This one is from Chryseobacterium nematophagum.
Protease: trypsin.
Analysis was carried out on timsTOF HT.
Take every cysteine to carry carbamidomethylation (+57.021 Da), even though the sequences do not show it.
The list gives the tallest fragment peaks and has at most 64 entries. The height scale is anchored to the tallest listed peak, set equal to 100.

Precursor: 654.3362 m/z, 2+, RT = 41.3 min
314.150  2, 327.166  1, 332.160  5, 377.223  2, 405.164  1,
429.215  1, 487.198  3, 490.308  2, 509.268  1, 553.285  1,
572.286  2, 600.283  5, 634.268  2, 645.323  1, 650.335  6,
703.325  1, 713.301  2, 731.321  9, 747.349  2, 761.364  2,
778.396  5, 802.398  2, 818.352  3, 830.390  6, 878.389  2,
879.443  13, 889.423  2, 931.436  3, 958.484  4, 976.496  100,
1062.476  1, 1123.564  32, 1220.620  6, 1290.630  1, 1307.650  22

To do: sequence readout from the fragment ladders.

With m/z 654.3362 and charge 2+, the precursor has a neutral mass of 1306.658 Da.

y ions in order from the C-terminus, measured from water plus a proton (19.018):
y? 377.223: +358.205 = an unresolved gap
y? 490.308: +113.085 = L/I
y? 650.335: +160.027 = C(+57.02)
y? 778.396: +128.061 = Q
y? 879.443: +101.047 = T
y? 976.496: +97.053 = P
y? 1123.564: +147.068 = F
y? 1220.620: +97.056 = P
From the final y ion to the full peptide (MH+): 87.05 = S

Start at 1.007 (a proton) and follow the b series from the N-terminus:
b? 332.160: +331.153 = an unresolved gap
b? 429.215: +97.055 = P
b? 818.352: +389.137 = an unresolved gap
b? 931.436: +113.084 = L/I
b? 1062.476: +131.040 = M
The whole peptide (MH+ - H2O) lies 227.18 above the last b ion, matching possibly K + V (order not shown)

Partial sequence: SPFPTQCLM[227.18]. I and L are not distinguished.

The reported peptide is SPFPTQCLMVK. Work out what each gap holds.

227.18: VK, 227.163 by calculation
The peptide's calculated mass is 1306.641 Da.

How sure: very strong
Peak annotations:
ion	m/z
y8	976.496
y9	1123.564
parent	1307.650
y7	879.443
int. PFPTQC	731.321
y5	650.335
y10	1220.620
y6	778.396
b3	332.160
int. PTQCL	600.283
y8-H2O	958.484
b8	931.436
int. PTQC	487.198
b7	818.352
y4	490.308
b3-H2O	314.150
y3	377.223
y6-NH3	761.364
b4	429.215
int. CLM	405.164
parent-H2O 2+	645.323
int. PTQ	327.166
b9	1062.476
y9-H2O 2+	553.285